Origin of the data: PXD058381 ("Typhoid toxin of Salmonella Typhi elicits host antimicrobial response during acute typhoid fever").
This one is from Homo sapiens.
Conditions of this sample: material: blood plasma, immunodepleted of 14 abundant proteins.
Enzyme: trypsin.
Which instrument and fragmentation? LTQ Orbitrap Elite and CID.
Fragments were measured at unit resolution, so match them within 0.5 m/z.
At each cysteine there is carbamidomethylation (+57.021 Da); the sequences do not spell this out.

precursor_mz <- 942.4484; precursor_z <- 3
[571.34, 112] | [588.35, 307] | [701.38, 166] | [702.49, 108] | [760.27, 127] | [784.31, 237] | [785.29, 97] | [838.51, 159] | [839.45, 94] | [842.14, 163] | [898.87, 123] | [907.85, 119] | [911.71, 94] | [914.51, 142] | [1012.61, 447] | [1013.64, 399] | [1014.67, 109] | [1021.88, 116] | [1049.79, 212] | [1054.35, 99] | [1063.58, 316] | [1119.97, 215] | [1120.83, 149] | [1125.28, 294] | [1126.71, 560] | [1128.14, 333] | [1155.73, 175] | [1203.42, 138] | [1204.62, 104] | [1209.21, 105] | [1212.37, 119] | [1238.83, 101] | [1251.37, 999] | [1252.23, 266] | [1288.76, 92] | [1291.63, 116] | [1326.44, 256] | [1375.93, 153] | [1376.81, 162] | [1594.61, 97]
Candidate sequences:
- NWRDPDQTD(-18.01)GLGLSYLSSHIANVER - 20%
- NWRDPDQT(-18.01)DGLGLSYLSSHIANVER - 10%
- other - 70%
Identified fragments (first sequence): 571.34: y5-NH3 | 588.35: y5 | 701.38: y6 | 784.31: b6 | 785.29: b6 isotope | 838.51: y7 | 839.45: y7 isotope | 907.85: b16++ | 1012.61: y9 | 1021.88: y19++ | 1119.97: b20++ | 1212.37: b22++ | 1288.76: y11 | 1326.44: b24++ | 1375.93: y12 | 1376.81: y12 isotope